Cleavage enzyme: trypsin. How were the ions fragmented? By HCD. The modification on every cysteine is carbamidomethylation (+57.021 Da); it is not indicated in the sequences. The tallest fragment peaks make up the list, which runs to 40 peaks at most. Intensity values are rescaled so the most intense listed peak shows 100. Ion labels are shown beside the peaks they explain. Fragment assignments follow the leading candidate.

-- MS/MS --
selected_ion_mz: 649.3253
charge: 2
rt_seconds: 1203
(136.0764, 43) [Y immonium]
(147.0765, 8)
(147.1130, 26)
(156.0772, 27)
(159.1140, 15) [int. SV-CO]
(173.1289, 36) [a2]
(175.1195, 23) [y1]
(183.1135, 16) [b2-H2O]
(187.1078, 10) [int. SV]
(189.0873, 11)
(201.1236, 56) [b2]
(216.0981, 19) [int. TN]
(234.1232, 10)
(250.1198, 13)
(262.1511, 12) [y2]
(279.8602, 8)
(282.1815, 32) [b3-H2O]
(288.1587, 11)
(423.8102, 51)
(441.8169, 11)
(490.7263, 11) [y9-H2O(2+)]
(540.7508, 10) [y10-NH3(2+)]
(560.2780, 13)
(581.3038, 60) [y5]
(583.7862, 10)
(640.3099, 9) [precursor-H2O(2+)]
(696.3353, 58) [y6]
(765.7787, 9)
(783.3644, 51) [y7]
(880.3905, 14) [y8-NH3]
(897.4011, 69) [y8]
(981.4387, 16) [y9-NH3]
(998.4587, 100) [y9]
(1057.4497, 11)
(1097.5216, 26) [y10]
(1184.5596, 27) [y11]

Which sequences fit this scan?
  ISVTNSN[Deamidated]GYVSR [99%]